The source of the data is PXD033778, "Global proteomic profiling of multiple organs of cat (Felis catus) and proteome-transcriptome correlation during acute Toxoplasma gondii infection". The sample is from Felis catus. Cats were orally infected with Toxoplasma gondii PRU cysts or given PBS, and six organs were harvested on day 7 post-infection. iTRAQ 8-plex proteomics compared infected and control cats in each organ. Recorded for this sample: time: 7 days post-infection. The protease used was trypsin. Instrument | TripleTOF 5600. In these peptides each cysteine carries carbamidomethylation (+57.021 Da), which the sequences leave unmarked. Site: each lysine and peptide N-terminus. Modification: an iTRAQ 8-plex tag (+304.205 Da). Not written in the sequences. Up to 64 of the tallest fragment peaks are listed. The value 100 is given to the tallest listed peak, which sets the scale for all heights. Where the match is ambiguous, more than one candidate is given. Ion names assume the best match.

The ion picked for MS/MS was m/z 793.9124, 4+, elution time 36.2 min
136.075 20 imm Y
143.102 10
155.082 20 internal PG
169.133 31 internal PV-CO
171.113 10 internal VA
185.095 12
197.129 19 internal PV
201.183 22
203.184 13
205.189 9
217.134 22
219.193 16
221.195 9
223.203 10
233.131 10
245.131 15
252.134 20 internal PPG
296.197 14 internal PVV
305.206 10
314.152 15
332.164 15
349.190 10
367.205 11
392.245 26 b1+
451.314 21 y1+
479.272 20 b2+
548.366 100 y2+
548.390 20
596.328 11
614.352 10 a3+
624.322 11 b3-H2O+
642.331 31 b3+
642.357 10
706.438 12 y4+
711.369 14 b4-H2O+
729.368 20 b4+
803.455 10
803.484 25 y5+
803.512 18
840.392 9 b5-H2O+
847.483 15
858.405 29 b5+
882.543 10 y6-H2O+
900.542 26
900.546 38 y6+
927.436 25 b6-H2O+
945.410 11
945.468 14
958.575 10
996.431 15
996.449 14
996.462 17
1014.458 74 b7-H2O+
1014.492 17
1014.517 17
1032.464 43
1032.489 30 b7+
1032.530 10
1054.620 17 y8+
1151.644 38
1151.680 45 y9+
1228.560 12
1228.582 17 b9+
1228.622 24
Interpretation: SSYSESSPVVAEYPFSPPGPPGTPK [0.99]
Modifications: only the fixed ones; Molecular formula: C131[13C]14H218N32[15N]2O45; Calculated monoisotopic mass: 3171.6226 Da; Error: -0.7 ppm; Matched intensity: 56%; Protein match: Titin (TTN, A0ABI8A553); Position in protein: 27713-27737; Taxon: Felis catus; Order not fixed by the main ion series: P8-V9, V10-S16, P18-G19, G22-T23